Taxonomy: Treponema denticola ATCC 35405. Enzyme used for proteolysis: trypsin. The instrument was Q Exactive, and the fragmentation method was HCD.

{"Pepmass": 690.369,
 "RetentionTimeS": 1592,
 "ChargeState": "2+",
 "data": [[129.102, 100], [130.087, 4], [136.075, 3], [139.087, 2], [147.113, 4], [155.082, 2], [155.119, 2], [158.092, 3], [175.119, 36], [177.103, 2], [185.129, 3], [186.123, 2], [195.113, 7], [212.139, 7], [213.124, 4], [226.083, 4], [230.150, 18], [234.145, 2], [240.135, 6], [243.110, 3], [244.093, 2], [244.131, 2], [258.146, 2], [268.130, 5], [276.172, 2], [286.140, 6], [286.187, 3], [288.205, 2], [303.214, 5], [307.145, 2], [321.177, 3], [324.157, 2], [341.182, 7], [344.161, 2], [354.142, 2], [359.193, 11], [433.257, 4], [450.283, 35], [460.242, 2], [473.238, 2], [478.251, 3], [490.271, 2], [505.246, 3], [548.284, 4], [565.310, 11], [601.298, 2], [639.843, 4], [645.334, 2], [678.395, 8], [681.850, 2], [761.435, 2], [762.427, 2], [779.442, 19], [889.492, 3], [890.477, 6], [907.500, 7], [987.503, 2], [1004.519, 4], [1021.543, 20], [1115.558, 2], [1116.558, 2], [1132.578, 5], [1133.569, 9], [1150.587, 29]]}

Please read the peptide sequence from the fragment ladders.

The neutral mass calculated from the precursor m/z 690.369 and charge 2+ is 1378.723 Da.

The y ladder begins at 19.018 (water plus a proton) and is read from the C-terminus:
y1 175.119: +156.101 = R
y2 303.214: +128.095 = K
y3 450.283: +147.069 = F
y4 565.310: +115.027 = D
y5 678.395: +113.085 = L/I
y6 779.442: +101.047 = T
y7 907.500: +128.058 = Q
y8 1021.543: +114.043 = N
y9 1150.587: +129.044 = E
From the end of the y ladder to the whole peptide (MH+): 229.14 = tentatively K + T, order unknown

b ladder, read from the N-terminal end, beginning with a proton (1.007):
b2 230.150: +229.143 = tentatively K + T, order unknown
b3 359.193: +129.043 = E
b4 473.238: +114.045 = N
b5 601.298: +128.060 = Q

These steps get as far as [gap 229.143]ENQTLDFKR, leaving the gaps open. L is written for L/I.

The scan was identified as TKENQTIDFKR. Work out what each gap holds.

229.143 Da is TK, whose residues add up to 229.143.
The peptide's calculated mass is 1378.720 Da.

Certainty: near certain
Interpreted peaks:
  175.119 y1
  303.214 y2
  450.283 y3
  565.310 y4
  678.395 y5
  779.442 y6
  907.500 y7
  1021.543 y8
  1150.587 y9
  639.843 y10++
  230.150 b2
  359.193 b3
  473.238 b4
  601.298 b5
  158.092 y1-NH3
  286.187 y2-NH3
  433.257 y3-NH3
  548.284 y4-NH3
  761.435 y6-H2O
  889.492 y7-H2O
  890.477 y7-NH3
  1004.519 y8-NH3
  1132.578 y9-H2O
  1133.569 y9-NH3
  212.139 b2-H2O
  213.124 b2-NH3
  341.182 b3-H2O
  681.850 parent-NH3++
  226.083 EN-H2O internal
  240.135 KE-H2O internal
  243.110 NQ internal
  244.093 EN internal
  258.146 KE internal
  276.172 FK internal